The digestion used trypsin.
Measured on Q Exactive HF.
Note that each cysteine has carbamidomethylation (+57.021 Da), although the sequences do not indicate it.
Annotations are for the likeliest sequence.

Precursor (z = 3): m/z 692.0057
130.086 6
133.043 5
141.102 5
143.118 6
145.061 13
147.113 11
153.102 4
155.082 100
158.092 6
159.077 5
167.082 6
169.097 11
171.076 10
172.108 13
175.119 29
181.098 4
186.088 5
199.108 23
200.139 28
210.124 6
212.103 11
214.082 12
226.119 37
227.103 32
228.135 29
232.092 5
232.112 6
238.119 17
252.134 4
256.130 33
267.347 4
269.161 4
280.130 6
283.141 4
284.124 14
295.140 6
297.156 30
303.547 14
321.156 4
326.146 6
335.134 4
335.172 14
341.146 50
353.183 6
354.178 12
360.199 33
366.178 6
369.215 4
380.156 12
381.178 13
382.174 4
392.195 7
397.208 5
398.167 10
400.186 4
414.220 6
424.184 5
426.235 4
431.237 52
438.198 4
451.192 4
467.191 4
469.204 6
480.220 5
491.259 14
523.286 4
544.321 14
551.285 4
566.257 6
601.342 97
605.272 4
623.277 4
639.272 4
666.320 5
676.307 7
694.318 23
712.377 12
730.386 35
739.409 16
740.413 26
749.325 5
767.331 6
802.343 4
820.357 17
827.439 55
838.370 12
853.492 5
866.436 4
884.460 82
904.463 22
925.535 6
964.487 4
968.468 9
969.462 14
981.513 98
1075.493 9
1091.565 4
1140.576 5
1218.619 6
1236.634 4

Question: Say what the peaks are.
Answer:
ion	m/z
y1	175.119
y3	360.199
y4	431.237
y5	544.321
y6	601.342
y7	730.386
y8	827.439
y8++	414.220
y9	884.460
y10	981.513
y10++	491.259
y13	1236.634
b2	145.061
b8	639.272
b10	767.331
b11	838.370
y1-NH3	158.092
y10-NH3	964.487
y13-H2O	1218.619
b6-H2O	467.191
b10-H2O	749.325
b11-H2O	820.357
internal-PA-CO	141.102
internal-PG	155.082
internal-GT	159.077
internal-PA	169.097
internal-TP-H2O	181.098
internal-GQ	186.088
internal-TP	199.108
internal-PGA	226.119
internal-PQ[+0.9840]	227.103
internal-PGT-H2O	238.119
internal-PGP	252.134
internal-PGT	256.130
internal-GPAG	283.141
internal-GPQ[+0.9840]	284.124
internal-PAGA	297.156
internal-PGAD	341.146
internal-PGTP	353.183
internal-PGPQ[+0.9840]	381.178
internal-PQ[+0.9840]GI	397.208
internal-PGADG	398.167
internal-PGPQ[+0.9840]G	438.198
internal-PGPQ[+0.9840]GI	551.285

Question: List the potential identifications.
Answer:
  GSPGADGPAGAPGTPGPQ[+0.9840]GIAGQR	99%

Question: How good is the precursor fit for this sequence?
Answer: Expected m/z 692.0031; deviation +3.7 ppm.

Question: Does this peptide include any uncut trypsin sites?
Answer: There are none.

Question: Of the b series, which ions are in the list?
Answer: b2, b8, b10 and b11.